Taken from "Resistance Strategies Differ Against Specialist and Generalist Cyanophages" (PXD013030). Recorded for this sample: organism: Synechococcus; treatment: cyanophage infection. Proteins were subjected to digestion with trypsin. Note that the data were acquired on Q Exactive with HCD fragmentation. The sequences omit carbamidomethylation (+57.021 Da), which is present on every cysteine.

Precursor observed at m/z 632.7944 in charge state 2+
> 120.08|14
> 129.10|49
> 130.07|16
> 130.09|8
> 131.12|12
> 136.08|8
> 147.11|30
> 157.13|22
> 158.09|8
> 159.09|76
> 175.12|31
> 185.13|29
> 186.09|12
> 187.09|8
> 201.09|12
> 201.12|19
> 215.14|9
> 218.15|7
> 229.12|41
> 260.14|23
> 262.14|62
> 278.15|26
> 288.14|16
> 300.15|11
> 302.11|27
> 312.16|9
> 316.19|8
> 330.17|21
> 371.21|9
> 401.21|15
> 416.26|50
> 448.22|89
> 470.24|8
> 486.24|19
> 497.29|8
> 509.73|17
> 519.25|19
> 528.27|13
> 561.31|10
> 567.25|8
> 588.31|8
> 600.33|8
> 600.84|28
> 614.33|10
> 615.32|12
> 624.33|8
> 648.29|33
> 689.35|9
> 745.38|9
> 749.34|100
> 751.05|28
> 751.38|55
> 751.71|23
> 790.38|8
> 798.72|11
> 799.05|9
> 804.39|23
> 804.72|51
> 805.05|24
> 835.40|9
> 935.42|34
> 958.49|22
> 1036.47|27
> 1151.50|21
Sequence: IDTWTETNER 99%
Chemical formula: C53H81N15O21 | Mass error: +0.9 ppm | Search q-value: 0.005 | Observed mass: 1263.574 Da | Stretches of unproven order: T7-E9
Identified fragments: 749.34 = y6, 159.09 = immonium W, 229.12 = b2, 935.42 = y7, 648.29 = y5, 175.12 = y1, 1036.47 = y8, 330.17 = b3, 1151.50 = y9, 519.25 = y4, 201.12 = a2, 509.73 = y8-18^2+, 312.16 = b3-18, 567.25 = y9-18^2+, 158.09 = y1-17